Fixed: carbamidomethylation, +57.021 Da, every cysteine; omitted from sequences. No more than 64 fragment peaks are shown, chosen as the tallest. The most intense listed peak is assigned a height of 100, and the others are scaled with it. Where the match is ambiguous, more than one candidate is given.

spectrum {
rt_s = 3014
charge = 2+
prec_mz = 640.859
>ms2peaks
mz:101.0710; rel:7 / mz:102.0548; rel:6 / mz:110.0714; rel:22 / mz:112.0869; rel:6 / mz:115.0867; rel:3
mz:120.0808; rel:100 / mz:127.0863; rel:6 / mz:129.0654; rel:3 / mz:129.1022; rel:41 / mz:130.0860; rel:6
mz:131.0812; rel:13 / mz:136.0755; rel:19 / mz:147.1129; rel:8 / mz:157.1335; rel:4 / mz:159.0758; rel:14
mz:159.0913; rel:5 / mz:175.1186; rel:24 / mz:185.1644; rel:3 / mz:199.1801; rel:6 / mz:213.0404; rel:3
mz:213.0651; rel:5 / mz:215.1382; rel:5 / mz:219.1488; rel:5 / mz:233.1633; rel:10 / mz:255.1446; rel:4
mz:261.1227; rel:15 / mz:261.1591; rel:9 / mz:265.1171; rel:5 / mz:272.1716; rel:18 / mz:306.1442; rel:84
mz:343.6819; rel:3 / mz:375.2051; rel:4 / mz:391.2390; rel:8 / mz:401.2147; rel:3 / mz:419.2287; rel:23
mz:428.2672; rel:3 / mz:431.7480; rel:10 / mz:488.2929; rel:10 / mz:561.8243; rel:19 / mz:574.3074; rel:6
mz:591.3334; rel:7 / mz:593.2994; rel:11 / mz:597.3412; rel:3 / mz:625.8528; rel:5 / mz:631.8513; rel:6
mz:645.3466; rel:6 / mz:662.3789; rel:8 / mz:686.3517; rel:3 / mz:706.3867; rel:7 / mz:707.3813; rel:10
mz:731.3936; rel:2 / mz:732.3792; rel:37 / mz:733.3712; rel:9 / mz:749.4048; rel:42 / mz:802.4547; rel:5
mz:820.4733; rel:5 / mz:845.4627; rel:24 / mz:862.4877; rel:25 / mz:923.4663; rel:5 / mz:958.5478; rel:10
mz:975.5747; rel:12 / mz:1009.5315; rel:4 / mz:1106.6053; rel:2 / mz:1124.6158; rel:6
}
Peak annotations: y1 +R = 175.1186, y2 +P = 272.1716, y3 +R = 428.2672, y4 +Y = 591.3334, y5 +A = 662.3789, y6 +S = 749.4048, y6++ = 375.2051, y7 +I = 862.4877, y7++ = 431.7480, y8 +L = 975.5747, y8++ = 488.2929, y9++ +F = 561.8243, y10++ +A = 597.3412, b2 +SA = 159.0758, b3 +F = 306.1442, b4 +L = 419.2287, b10 = 1106.6053, y2-NH3 = 255.1446, y4-NH3 = 574.3074, y5-NH3 = 645.3466, y6-H2O = 731.3936, y6-NH3 = 732.3792, y7-NH3 = 845.4627, y8-NH3 = 958.5478, b4-H2O = 401.2147, a2 = 131.0812, parent-H2O++ = 631.8513, internal-FL-CO = 233.1633, internal-FL = 261.1591, Imm-R-NH3 = 112.0869, Imm-F = 120.0808, Imm-Y = 136.0755
Putative peptide: SAFLISAYRPR, probability 0.99
PTMs: none | Elemental formula: C59H93N17O15 | Theoretical neutral mass: 1279.7037 Da | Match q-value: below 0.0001 | Source protein: Pyruvate kinase (DPMN_181123, A0A9D4I507) | Protein's organism: Dreissena polymorpha | Precursor neutral mass: 1279.703 Da | Order not shown by the fragments: none

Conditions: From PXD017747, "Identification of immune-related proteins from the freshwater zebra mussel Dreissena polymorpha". Sample species: Dreissena polymorpha. Digestion protease: trypsin. The instrument was Q Exactive HF.